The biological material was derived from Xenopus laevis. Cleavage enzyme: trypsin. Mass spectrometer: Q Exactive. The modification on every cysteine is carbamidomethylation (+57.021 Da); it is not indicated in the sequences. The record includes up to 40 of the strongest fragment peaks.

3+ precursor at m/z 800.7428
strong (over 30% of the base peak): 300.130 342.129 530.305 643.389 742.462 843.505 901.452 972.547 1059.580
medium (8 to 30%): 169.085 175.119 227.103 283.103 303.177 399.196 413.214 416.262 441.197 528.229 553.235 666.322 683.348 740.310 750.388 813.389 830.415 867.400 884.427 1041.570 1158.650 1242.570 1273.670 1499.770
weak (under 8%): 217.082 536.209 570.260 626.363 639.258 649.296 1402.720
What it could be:
  NGQVGNIFAPEDVSETVLNIQR (99%)
Formula: C103H166N30O36 | Calculated monoisotopic mass: 2399.2081 Da | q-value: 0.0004
Fragment annotation: 175.12: y1 | 303.18: y2 | 416.26: y3 | 530.31: y4 | 643.39: y5 | 742.46: y6 | 843.51: y7 | 972.55: y8 | 1059.58: y9 | 1158.65: y10 | 1273.67: y11 | 1402.72: y12 | 1499.77: y13 | 750.39: y13++ | 300.13: b3 | 399.20: b4 | 570.26: b6 | 683.35: b7 | 830.42: b8 | 901.45: b9 | 1242.57: b12 | 626.36: y5-NH3 | 1041.57: y9-H2O | 283.10: b3-NH3 | 553.24: b6-NH3 | 666.32: b7-NH3 | 813.39: b8-NH3 | 884.43: b9-NH3 | 217.08: internal SE | 227.10: internal PE | 342.13: internal PED | 441.20: internal PEDV | 528.23: internal PEDVS